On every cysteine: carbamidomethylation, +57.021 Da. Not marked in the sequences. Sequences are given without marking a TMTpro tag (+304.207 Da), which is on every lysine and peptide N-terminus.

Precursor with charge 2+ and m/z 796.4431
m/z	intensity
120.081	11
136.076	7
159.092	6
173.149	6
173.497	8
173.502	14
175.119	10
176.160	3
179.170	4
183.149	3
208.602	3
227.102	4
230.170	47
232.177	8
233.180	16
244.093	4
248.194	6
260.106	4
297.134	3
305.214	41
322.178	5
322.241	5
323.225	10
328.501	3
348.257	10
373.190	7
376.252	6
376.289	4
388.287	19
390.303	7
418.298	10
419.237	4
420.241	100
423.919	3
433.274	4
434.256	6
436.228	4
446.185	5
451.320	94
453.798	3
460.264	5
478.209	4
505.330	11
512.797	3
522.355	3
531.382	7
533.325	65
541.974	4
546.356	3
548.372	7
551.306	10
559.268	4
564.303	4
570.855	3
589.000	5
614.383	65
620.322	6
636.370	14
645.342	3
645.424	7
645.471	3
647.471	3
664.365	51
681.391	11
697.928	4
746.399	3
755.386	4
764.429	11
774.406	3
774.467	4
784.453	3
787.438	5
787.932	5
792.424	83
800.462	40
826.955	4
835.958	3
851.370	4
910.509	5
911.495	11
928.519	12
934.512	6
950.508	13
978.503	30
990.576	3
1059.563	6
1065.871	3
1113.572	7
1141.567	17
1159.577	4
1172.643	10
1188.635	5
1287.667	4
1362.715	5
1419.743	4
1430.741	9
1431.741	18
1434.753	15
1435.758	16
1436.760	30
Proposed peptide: DLMQWYK
Confidence: confident, 99%
Modified residues: only the fixed ones
Elemental formula: C62[13C]14H116N12[15N]4O18S
Error: -0.6 ppm
Bond coverage: 6 of 6
Precursor neutral mass: 1590.872 Da
Interpreted peaks: 136.076 = imm. Y | 159.092 = imm. W | 260.106 = int(MQ) | 305.214 = tag ion | 373.190 = int(LMQ) | 420.241 = b1 | 446.185 = int(MQW) | 451.320 = y1 | 478.209 = int(QWY) | 505.330 = a2 | 533.325 = b2 | 559.268 = int(LMQW) | 614.383 = y2 | 636.370 = a3 | 664.365 = b3 | 764.429 = a4 | 774.406 = b4-18 | 787.438 = precursor-18(2+) | 787.932 = precursor-17(2+) | 792.424 = b4 | 800.462 = y3 | 910.509 = y4-18 | 911.495 = y4-17 | 928.519 = y4 | 950.508 = a5 | 978.503 = b5 | 1059.563 = y5 | 1113.572 = a6 | 1141.567 = b6 | 1172.643 = y6

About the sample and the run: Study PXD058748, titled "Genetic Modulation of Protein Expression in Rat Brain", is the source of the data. Sampled organism(s): Rattus norvegicus. The sample: material: whole brain. The proteins were cleaved with trypsin. Instrument and fragmentation method: Orbitrap Fusion, HCD.